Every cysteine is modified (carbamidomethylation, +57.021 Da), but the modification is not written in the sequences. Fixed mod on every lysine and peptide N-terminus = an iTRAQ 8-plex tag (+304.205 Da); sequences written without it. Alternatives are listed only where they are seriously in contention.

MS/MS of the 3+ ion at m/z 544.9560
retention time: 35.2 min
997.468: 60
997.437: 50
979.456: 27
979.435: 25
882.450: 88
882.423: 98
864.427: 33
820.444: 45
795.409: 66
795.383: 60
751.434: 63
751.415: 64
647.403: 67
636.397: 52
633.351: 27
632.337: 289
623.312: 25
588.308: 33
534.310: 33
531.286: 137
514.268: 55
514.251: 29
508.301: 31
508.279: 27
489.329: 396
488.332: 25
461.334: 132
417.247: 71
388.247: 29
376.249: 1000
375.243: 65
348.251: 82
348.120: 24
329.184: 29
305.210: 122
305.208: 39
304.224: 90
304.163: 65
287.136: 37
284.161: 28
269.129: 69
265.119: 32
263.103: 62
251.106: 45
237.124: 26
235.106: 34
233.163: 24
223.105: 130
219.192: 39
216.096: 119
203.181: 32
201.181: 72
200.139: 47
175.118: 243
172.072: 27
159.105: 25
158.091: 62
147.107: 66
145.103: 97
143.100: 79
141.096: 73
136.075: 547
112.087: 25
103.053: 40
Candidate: ALFDSYTNLER (confidence 99%)
Modified residues: only the fixed ones | Elemental formula: C66[13C]7H113N18[15N]O23 | Precursor mass error: -0.0 ppm | Bond coverage: 10 of 10 | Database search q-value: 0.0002 | Source protein: Abl interactor 2 (ABI2, A0ABI8A588) | Residues: 18-28 | Precursor neutral mass: 1631.846 Da | Order not fixed by the main ion series: none
Peak annotations:
  112.087 R-NH3 immonium
  136.075 Y immonium
  158.091 y1-NH3
  175.118 y1
  216.096 int. TN
  235.106 int. FD-CO
  237.124 int. YT-CO
  263.103 int. FD
  265.119 int. YT
  287.136 y2-NH3
  304.163 y2
  305.210 whole tag
  329.184 int. TNL
  348.251 a1
  376.249 b1
  417.247 y3
  461.334 a2
  489.329 b2
  514.268 y4-NH3
  531.286 y4
  632.337 y5
  636.397 b3
  751.434 b4
  795.409 y6
  820.444 b5-H2O
  864.427 y7-H2O
  882.423 y7
  979.456 y8-H2O
  997.468 y8

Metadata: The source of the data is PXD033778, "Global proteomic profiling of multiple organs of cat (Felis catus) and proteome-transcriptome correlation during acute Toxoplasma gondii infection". The analysed material came from Felis catus. Proteolytic enzyme: trypsin. Instrument = TripleTOF 5600.